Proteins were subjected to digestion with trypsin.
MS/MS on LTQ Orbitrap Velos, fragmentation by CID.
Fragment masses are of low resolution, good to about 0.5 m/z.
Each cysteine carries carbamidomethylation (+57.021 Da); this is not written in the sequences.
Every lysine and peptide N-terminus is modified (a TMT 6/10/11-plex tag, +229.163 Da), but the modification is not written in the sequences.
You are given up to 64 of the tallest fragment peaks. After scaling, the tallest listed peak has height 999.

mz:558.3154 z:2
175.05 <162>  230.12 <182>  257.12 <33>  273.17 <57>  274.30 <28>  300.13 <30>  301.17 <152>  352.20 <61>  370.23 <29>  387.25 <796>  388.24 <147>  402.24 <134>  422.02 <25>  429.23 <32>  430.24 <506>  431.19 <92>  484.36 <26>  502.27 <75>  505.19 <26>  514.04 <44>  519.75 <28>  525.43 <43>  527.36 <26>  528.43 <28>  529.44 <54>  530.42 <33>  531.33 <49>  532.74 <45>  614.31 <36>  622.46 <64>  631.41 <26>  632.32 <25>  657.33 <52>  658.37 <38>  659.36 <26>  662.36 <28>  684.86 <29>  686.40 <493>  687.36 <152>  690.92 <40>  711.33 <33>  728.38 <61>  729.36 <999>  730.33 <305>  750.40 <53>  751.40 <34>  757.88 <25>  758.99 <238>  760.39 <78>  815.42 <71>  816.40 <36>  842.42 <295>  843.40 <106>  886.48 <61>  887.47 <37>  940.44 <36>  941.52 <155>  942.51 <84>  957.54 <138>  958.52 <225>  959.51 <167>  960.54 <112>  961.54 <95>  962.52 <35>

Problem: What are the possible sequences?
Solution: {"AEPSDLVR": "99%"}

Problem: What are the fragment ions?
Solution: 175.05 y1, 387.25 y3, 502.27 y4, 686.40 y6, 815.42 y7, 301.17 b1, 430.24 b2, 527.36 b3, 614.31 b4, 729.36 b5, 842.42 b6, 941.52 b7, 257.12 y2-NH3, 370.23 y3-NH3, 484.36 y4-H2O, 711.33 b5-H2O, 273.17 a1, 402.24 a2, 388.24 y3 13C, 431.19 b2 13C, 687.36 y6 13C, 730.33 b5 13C, 816.40 y7 13C, 843.40 b6 13C, 942.51 b7 13C

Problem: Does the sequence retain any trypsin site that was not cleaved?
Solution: Zero.

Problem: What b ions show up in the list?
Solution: b1, b2, b3, b4, b5, b6 and b7.

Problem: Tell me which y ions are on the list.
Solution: y1, y3, y4, y6 and y7.